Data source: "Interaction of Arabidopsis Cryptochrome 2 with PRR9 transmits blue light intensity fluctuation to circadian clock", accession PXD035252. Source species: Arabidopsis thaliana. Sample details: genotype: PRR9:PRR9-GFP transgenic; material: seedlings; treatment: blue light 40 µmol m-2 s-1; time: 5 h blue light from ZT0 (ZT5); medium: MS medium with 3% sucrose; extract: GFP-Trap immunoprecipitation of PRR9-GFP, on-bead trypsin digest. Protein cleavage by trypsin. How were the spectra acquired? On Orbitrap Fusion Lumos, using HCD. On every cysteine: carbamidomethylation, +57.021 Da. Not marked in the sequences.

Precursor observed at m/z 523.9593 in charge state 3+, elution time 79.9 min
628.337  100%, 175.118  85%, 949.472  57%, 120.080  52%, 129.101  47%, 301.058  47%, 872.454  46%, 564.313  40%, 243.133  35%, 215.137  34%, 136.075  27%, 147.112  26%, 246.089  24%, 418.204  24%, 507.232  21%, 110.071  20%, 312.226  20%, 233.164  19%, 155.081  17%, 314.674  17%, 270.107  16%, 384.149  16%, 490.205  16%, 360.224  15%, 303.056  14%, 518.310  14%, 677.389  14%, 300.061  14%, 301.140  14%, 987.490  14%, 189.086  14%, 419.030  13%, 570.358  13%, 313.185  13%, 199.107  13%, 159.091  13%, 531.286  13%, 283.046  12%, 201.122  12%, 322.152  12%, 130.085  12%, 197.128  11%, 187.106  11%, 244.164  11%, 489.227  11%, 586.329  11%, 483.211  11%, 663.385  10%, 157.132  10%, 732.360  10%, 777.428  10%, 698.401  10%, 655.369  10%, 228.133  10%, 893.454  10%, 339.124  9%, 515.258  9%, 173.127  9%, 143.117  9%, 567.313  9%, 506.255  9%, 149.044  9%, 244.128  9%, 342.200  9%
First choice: IEVLKDPFPLNER - 99%
Elemental formula: C72H116N18O21
Calculated monoisotopic mass: 1568.8562 Da
Precursor mass error: -0.1 ppm
Share of listed intensity explained: 35%
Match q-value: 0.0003
Observed mass: 1568.856 Da
Marked peaks: Imm-F 120.080, y1 175.118, a2 215.137, b2 243.133, y5^2+ 314.674, b3 342.200, y3 418.204, y4 531.286, y5 628.337, y11-H2O^2+ 655.369, b6 698.401, y7 872.454, y8 987.490